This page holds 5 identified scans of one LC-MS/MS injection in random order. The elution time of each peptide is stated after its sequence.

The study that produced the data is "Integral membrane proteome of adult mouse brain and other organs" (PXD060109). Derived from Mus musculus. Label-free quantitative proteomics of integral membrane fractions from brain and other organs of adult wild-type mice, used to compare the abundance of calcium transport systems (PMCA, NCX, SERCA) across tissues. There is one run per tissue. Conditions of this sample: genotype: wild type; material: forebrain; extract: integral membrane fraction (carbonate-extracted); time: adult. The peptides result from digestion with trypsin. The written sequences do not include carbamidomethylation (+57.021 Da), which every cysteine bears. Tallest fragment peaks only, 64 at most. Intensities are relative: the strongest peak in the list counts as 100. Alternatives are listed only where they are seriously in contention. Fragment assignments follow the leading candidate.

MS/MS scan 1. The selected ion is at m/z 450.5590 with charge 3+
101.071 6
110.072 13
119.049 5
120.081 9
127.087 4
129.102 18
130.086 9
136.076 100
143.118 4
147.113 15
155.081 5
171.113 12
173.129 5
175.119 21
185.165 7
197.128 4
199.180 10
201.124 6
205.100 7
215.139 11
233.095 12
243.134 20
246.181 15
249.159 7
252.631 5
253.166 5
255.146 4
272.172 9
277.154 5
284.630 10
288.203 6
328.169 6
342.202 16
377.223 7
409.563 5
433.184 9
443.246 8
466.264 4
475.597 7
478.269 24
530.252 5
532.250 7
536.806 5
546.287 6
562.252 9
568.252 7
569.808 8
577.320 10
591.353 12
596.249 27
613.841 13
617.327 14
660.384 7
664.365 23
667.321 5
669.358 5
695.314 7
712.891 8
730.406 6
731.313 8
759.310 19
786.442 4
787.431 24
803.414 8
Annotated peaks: 147.113 -> y1, 246.181 -> y2, 377.223 -> y3, 478.269 -> y4, 591.353 -> y5, 433.184 -> b3, 596.249 -> b4, 759.310 -> b5, 129.102 -> y1-H2O, 130.086 -> y1-NH3, 532.250 -> b4-CH4SO, 695.314 -> b5-CH4SO, 568.252 -> a4, 731.313 -> a5, 136.076 -> immonium Y
Putative peptide: M(+15.99)REYYITMVK (0.99)
Elution time: 69.7 minutes

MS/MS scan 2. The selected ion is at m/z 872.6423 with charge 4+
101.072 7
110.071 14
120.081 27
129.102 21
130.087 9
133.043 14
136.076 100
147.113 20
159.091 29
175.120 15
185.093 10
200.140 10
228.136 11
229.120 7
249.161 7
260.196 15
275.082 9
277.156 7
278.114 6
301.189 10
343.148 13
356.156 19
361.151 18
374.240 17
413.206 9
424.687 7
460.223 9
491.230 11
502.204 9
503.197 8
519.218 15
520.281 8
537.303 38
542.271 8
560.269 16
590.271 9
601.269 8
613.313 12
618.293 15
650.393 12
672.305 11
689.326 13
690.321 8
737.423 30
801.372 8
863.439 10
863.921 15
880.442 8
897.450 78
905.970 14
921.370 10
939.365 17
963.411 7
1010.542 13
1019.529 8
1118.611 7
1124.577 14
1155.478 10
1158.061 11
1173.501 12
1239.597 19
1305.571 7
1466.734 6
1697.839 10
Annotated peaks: 147.113 -> y1, 260.196 -> y2, 374.240 -> y3, 537.303 -> y4, 650.393 -> y5, 737.423 -> y6, 897.450 -> y7, 1010.542 -> y8, 1124.577 -> y9, 1239.597 -> y10, 1466.734 -> y13, 1158.061 -> y21²⁺, 361.151 -> b3, 460.223 -> b4, 939.365 -> b8, 129.102 -> y1-H2O, 130.087 -> y1-NH3, 520.281 -> y4-NH3, 921.370 -> b8-H2O, 1155.478 -> b10-H2O, 185.093 -> int PS, 200.140 -> int NI-CO, 228.136 -> int NI, 229.120 -> int LD, 249.161 -> int IY-CO, 275.082 -> int CGG, 277.156 -> int IY, 278.114 -> int NY, 356.156 -> int PSGN, 519.218 -> int PSGNY, 618.293 -> int PSGNYV, 133.043 -> immonium C(cam), 136.076 -> immonium Y, 159.091 -> immonium W
Putative peptide: SSWVM(+15.99)TCAYAPSGNYVACGGLDNICSIYNLK (0.99)
Elution time: 130.8 minutes

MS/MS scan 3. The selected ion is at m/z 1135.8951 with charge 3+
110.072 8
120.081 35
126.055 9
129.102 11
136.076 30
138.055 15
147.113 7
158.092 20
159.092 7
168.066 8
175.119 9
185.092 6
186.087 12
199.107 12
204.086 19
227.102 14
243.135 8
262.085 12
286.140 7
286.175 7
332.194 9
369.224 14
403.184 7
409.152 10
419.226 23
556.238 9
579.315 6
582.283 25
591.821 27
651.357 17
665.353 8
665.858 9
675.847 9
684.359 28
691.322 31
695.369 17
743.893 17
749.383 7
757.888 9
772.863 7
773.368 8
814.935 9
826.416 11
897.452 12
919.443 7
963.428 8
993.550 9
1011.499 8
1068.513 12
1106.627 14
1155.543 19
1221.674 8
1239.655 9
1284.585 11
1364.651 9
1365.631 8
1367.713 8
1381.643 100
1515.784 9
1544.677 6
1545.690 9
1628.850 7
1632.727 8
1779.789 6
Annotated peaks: 147.113 -> y1, 332.194 -> y3, 419.226 -> y4, 582.283 -> y5, 695.369 -> y6, 826.416 -> y7, 897.452 -> y8, 1011.499 -> y9, 1068.513 -> y10, 1155.543 -> y11, 1284.585 -> y12, 1381.643 -> y13, 691.322 -> y13²⁺, 1544.677 -> y14, 772.863 -> y14²⁺, 186.087 -> b2, 993.550 -> b9, 1106.627 -> b10, 1367.713 -> b12, 684.359 -> b12²⁺, 757.888 -> b13²⁺, 129.102 -> y1-H2O, 579.315 -> b6-NH3, 675.847 -> b12-NH3²⁺, 749.383 -> b13-NH3²⁺, 158.092 -> a2, 185.092 -> int PS, 199.107 -> int PE-CO, 227.102 -> int PE, 262.085 -> int NM(+15.99), 409.152 -> int NM(+15.99)F, 556.238 -> int PESGNA, 110.072 -> immonium H, 120.081 -> immonium F, 136.076 -> immonium Y, 773.368 -> y14²⁺ M+1, 1545.690 -> y14 M+1
Putative peptide: NAPSLLIHFINM(+15.99)FLFSYPESGNAMLYSGQK (0.99)
Elution time: 147.8 minutes

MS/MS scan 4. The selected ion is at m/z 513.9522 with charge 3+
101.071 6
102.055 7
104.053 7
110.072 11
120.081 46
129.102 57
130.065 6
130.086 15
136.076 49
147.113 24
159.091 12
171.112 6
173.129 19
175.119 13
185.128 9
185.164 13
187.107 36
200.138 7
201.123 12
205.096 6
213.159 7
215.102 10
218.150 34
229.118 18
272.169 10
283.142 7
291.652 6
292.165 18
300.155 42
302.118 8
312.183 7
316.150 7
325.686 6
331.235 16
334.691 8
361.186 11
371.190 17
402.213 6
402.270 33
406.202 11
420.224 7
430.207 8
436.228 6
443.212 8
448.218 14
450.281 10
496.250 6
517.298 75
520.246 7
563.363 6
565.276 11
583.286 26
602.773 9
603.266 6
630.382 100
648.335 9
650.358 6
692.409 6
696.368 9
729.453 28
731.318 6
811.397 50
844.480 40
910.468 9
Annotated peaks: 147.113 -> y1, 218.150 -> y2, 331.235 -> y3, 402.270 -> y4, 517.298 -> y5, 630.382 -> y6, 729.453 -> y7, 844.480 -> y8, 292.165 -> b2, 496.250 -> b4, 583.286 -> b5, 696.368 -> b6, 811.397 -> b7, 406.202 -> b7²⁺, 910.468 -> b8, 129.102 -> y1-H2O, 130.086 -> y1-NH3, 200.138 -> y2-H2O, 201.123 -> y2-NH3, 565.276 -> b5-H2O, 283.142 -> b5-H2O²⁺, 185.128 -> int AL, 185.164 -> int VL-CO, 187.107 -> int DV-CO, 205.096 -> int GF, 213.159 -> int VL, 215.102 -> int DV, 229.118 -> int ID, 300.155 -> int LDA, 316.150 -> int SID, 371.190 -> int DALA, 420.224 -> int KGFS, 443.212 -> int DVLD, 120.081 -> immonium F, 136.076 -> immonium Y
Putative peptide: YKGFSIDVLDALAK (0.99)
Elution time: 127.2 minutes

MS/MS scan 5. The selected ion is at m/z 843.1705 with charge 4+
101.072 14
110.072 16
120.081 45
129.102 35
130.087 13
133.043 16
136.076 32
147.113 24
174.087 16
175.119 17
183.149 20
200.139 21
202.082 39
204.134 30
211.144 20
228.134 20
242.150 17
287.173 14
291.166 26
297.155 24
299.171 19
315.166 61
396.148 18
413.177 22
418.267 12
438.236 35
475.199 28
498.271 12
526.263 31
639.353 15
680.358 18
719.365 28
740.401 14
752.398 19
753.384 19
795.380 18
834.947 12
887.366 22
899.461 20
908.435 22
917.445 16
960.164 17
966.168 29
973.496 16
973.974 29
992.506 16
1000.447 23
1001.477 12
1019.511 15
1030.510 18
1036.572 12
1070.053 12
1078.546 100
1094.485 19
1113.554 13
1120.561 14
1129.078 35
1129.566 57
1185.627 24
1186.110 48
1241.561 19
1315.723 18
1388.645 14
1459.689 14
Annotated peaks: 147.113 -> y1, 204.134 -> y2, 291.166 -> y3, 438.236 -> y4, 680.358 -> y6, 795.380 -> y7, 1036.572 -> y9, 526.263 -> y13³⁺, 1078.546 -> y18²⁺, 719.365 -> y18³⁺, 1129.078 -> y19²⁺, 1185.627 -> y20²⁺, 202.082 -> b2, 315.166 -> b3, 475.199 -> b4, 887.366 -> b9, 1000.447 -> b10, 1113.554 -> b11, 129.102 -> y1-H2O, 130.087 -> y1-NH3, 908.435 -> y15-NH3²⁺, 1120.561 -> y19-NH3²⁺, 297.155 -> b3-H2O, 174.087 -> a2, 287.173 -> a3, 183.149 -> int PL-CO, 200.139 -> int NI-CO, 211.144 -> int PL, 228.134 -> int NI, 242.150 -> int LQ, 413.177 -> int PSGGN, 101.072 -> immonium Q, 110.072 -> immonium H, 120.081 -> immonium F, 133.043 -> immonium C(cam)
Putative peptide: NSLCPSGGNILTPLLQQDCHQKIDELFSGK (0.99)
Elution time: 130.9 minutes